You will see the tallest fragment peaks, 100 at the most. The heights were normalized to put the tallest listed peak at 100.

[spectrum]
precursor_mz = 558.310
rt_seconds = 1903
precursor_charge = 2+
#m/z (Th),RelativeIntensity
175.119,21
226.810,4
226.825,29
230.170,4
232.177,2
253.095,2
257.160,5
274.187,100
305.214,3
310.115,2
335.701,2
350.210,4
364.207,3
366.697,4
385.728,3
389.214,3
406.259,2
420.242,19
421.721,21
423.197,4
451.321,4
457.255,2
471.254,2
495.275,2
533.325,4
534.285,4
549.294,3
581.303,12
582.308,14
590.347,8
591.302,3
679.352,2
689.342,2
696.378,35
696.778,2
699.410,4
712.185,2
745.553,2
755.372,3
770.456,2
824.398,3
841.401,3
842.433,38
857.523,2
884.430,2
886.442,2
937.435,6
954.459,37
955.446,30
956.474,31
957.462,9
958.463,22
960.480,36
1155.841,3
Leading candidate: [+304.2071]-DLGHDVR
Est. probability: 0.95
Mods: a TMTpro tag on the N-terminus; Elemental formula: C41[13C]7H79N13[15N]2O15; Monoisotopic mass: 1114.6056 Da; Explained intensity: 48%; Backbone bonds with an ion: 6 of 6; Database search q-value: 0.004; Neutral mass: 1114.605 Da; Residues the ladder does not order: none
What each peak is:
ion	m/z
y2	274.187
b5	842.433
y6	696.378
y1	175.119
b5++	421.721
b1	420.242
b3	590.347
y2-NH3	257.160
b2	533.325
int(LGHD)	423.197
intact tag	305.214
b4++	364.207
y3	389.214
y6-NH3	679.352
b6++	471.254
int(HD)	253.095
int(GHD)	310.115

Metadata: Peptides were produced with trypsin as the protease. The peptides were measured on Orbitrap Fusion Lumos.